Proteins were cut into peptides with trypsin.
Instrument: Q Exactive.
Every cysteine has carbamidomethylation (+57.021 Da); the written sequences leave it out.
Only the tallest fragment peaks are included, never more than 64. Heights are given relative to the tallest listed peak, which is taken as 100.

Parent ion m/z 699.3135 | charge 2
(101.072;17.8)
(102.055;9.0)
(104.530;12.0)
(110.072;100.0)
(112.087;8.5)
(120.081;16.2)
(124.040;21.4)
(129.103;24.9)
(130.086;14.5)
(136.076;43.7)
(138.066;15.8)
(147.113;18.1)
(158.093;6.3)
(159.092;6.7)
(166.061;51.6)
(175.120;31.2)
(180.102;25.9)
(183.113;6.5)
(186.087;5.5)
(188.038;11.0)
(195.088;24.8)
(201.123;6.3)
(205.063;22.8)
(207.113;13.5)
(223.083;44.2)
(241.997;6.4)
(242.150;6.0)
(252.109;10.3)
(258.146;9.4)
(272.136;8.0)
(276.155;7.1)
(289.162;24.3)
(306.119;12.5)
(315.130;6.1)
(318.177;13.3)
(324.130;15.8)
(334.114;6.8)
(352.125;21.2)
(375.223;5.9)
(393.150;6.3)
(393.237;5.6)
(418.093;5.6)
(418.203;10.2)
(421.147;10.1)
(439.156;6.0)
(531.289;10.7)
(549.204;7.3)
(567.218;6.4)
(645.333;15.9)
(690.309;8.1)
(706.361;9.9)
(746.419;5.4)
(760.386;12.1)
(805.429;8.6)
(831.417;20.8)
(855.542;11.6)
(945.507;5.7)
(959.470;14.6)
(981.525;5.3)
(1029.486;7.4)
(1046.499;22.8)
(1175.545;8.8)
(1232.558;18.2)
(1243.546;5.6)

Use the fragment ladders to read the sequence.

For precursor m/z 699.3135 and charge 2+: neutral mass 1396.612 Da.

y ladder as read from the C-terminus, with water plus a proton (19.018) as the base:
y1 175.120: +156.102 = R
y2 289.162: +114.042 = N
y3 418.203: +129.041 = E
y4 531.289: +113.086 = L/I
y5 645.333: +114.044 = N
y6 831.417: +186.084 = W
y7 959.470: +128.053 = Q
y8 1046.499: +87.029 = S
y9 1175.545: +129.046 = E
y10 1232.558: +57.013 = G
From the last y ion to the intact peptide (MH+): 165.06 = H with the terminal +27.99

b series, N-terminal residue first, counted from a proton (1.007):
b1 166.061: +165.054 = H with the terminal +27.99
b2 223.083: +57.022 = G
b3 352.125: +129.042 = E
b4 439.156: +87.031 = S
b5 567.218: +128.062 = Q

The sequence assigned to this spectrum is (+27.99)-HGESQWNLENR, and its computed mass is 1396.612 Da. The mass differences alone cannot distinguish L from I.

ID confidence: probable
Fragment matches: 101.07 (imm. Q); 102.06 (imm. E); 110.07 (imm. H); 112.09 (imm. R-NH3); 138.07 (a1); 158.09 (y1-NH3); 159.09 (imm. W); 166.06 (b1); 175.12 (y1); 195.09 (a2); 223.08 (b2); 272.14 (y2-NH3); 289.16 (y2); 324.13 (a3); 334.11 (b3-H2O); 352.13 (b3); 418.20 (y3); 421.15 (b4-H2O); 439.16 (b4); 531.29 (y4); 549.20 (b5-H2O); 567.22 (b5); 645.33 (y5); 690.31 (p-H2O++); 831.42 (y6); 959.47 (y7); 1046.50 (y8); 1175.55 (y9); 1232.56 (y10)